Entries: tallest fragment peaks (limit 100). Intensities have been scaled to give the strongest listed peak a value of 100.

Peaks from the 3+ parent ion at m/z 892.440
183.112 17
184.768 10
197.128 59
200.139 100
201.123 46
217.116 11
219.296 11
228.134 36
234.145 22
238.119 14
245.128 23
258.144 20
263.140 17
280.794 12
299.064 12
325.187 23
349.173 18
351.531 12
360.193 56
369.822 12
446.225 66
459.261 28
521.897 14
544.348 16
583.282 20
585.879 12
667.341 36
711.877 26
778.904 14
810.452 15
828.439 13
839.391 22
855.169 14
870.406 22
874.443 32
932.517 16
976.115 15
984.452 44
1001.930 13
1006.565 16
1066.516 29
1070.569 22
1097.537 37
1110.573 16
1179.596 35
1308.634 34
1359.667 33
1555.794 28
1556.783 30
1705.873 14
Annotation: y5 (667.341), y7 (839.391), y9 (1066.516), y10 (1179.596), y11 (1308.634), b2 (201.123), b2-H2O (183.112)
Top hit: SIVGNNAIVSAM[+15.9949]GHELNIGDYSEIR - 0.90
Modified residues: oxidation on M12; Calculated monoisotopic mass: 2674.3021 Da; Explained intensity: 17%; Bonds covered: 6 of 24; Protein: Glucose-1-phosphate thymidylyltransferase, putative (CT0727, Q8KEG2); Order not fixed by the main ion series: S1-I2, V3-H14, N17-I18, G19-D20, Y21-R25

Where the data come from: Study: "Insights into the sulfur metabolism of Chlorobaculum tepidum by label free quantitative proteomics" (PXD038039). Species sampled: Chlorobaculum tepidum TLS. Recorded for this sample: material: whole cell lysate; time: 40 hours post incubation. Digest: trypsin. Fragmentation = HCD.